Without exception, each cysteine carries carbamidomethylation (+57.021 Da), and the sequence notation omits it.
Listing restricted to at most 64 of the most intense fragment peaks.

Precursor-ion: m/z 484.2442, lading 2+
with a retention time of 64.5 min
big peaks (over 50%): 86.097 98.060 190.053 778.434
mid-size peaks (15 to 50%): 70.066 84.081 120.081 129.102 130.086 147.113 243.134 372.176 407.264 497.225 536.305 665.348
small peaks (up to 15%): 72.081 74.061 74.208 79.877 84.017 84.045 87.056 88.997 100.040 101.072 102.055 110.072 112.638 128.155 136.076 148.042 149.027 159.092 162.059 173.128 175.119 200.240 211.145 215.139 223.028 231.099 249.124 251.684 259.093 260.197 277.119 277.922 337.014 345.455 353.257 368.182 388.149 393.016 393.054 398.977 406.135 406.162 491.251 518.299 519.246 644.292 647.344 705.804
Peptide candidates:
* [+42.0106]-M[+15.9949]LEEFIK | confident, 99%
Modified residues: acetylation on the N-terminus and oxidation on M1; Calculated mass: 966.4732 Da; Share of listed intensity explained: 74%; Cleavages seen: 6 of 6; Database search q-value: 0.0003; Precursor neutral mass: 966.474 Da; Order not fixed by the main ion series: none
Peak identities: y1+ at 147.11, y2+ at 260.20, y3+ at 407.26, y4+ at 536.31, y5+ at 665.35, y6+ at 778.43, b1+ at 190.05, y1-H2O+ at 129.10, y1-NH3+ at 130.09, y4-H2O+ at 518.30, y5-H2O+ at 647.34, b3-CH4SO+ at 368.18, b4-CH4SO+ at 497.23, b5-CH4SO+ at 644.29, a1+ at 162.06, int(LE-CO) at 215.14, int(EE-CO) at 231.10, int(LE) at 243.13, int(EF-CO) at 249.12, int(EE) at 259.09, int(EF) at 277.12, int(LEE) at 372.18, int(EEF-H2O) at 388.15, int(EEF) at 406.16, int(LEEF) at 519.25, imm. E-H2O at 84.05, imm. K-NH3 at 84.08, imm. L/I at 86.10, imm. E at 102.06, imm. F at 120.08

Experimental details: This sample is of Schistosoma mansoni origin. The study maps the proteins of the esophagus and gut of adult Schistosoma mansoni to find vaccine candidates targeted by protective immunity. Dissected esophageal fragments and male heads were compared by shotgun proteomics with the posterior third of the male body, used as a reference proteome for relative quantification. Experimental condition: material: esophageal fragment; time: adult, 45 days after mouse infection. Proteins were cut into peptides with trypsin.